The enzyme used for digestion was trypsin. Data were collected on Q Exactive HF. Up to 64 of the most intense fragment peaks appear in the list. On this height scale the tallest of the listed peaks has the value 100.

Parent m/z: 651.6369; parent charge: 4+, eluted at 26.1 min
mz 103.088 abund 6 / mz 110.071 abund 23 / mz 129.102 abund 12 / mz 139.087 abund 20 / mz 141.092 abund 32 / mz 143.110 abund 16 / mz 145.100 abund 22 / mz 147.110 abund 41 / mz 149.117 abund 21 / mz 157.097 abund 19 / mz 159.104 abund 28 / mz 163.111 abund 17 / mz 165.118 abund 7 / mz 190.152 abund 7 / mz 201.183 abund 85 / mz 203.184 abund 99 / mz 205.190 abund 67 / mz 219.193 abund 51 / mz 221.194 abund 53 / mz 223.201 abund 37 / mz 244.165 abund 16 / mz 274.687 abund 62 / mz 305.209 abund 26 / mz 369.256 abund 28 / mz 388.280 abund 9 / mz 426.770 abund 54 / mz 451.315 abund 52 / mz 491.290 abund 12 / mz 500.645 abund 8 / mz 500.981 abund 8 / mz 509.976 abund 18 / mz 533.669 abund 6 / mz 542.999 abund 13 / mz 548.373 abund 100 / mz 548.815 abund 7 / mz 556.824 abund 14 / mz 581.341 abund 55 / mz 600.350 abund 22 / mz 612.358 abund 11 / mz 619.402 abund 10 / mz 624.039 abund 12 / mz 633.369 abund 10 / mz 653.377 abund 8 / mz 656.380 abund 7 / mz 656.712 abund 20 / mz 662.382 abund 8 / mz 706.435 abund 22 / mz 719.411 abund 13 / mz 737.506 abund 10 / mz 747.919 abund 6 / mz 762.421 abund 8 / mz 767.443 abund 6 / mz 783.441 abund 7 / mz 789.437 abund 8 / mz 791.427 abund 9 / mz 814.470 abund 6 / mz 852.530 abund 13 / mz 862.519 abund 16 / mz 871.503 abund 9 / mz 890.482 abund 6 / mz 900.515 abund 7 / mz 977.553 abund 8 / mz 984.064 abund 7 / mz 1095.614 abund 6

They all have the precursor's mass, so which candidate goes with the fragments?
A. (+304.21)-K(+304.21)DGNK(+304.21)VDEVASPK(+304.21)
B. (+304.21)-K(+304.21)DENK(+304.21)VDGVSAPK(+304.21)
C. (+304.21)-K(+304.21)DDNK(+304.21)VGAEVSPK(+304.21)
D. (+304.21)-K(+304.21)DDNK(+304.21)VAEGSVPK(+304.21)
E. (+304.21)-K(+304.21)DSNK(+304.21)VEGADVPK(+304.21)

B; (+304.21)-K(+304.21)DENK(+304.21)VDGVSAPK(+304.21).

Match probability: 0.99
Matched peaks: 451.315 = y1, 548.373 = y2, 274.687 = y2 2+, 619.402 = y3, 706.435 = y4, 862.519 = y6, 977.553 = y7, 737.506 = b1, 369.256 = b1 2+, 852.530 = b2, 426.770 = b2 2+, 491.290 = b3 2+, 1095.614 = b4, 509.976 = b5 3+, 542.999 = b6 3+, 871.503 = b7 2+, 581.341 = b7 3+, 600.350 = b8 3+, 633.369 = b9 3+, 662.382 = b10 3+, 984.064 = b10-H2O 2+, 305.209 = tag ion